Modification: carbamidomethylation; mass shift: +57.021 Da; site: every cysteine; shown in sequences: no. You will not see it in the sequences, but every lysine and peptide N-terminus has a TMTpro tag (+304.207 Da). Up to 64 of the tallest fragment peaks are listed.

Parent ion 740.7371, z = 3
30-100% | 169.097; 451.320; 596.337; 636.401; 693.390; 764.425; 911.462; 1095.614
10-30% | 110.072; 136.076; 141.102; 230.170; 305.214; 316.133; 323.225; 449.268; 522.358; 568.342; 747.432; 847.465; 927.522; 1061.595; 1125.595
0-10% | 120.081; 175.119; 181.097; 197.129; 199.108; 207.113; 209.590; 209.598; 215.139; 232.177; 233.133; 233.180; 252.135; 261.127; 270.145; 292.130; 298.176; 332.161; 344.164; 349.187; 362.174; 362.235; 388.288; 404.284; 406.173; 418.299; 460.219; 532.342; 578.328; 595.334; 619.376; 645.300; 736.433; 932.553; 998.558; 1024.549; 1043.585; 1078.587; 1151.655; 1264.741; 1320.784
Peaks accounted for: y1 451.320 | y2 522.358 | y3 636.401 | y5 927.522 | y6 998.558 | y7 1095.614 | b1 362.235 | b2 449.268 | b3 596.337 | b4 693.390 | b5 764.425 | b6 911.462 | b7 1024.549 | b8 1125.595 | y3-17 619.376 | y4-17 747.432 | y7-17 1078.587 | b3-18 578.328 | b6-64 847.465 | b8-64 1061.595 | a3 568.342 | a5 736.433 | int PA-28 141.102 | int PA 169.097 | int TP-18 181.097 | int IT-18 197.129 | int TP 199.108 | int IT 215.139 | int M(ox)I-28 233.133 | int TPA-18 252.135 | int M(ox)I 261.127 | int TPA 270.145 | int YQ 292.130 | int PAM(ox) 316.133 | int SFP 332.161 | int M(ox)IT-18 344.164 | int M(ox)IT 362.174 | int YQN 406.173 | int PAYQ 460.219 | int PAYQNA 645.300 | Imm-F 120.081 | Imm-Y 136.076 | cleaved tag 305.214
ID: GSFPAM(ox)ITPAYQNAK
P(correct): 0.99
Calculated monoisotopic mass: 2219.1906 Da; Intensity explained: 86%; Bonds covered: 13 of 14; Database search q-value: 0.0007; Protein: Nebulin-related-anchoring protein (NRAP, Q86VF7); Species: Homo sapiens; Measured neutral mass: 2219.189 Da

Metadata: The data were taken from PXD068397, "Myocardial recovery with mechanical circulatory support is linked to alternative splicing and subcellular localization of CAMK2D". Biological source: Homo sapiens. The sample was digested using trypsin. Run on Q Exactive HF-X. The peak lists were processed by MaxQuant, which moves fragments of known charge to their 1+ m/z.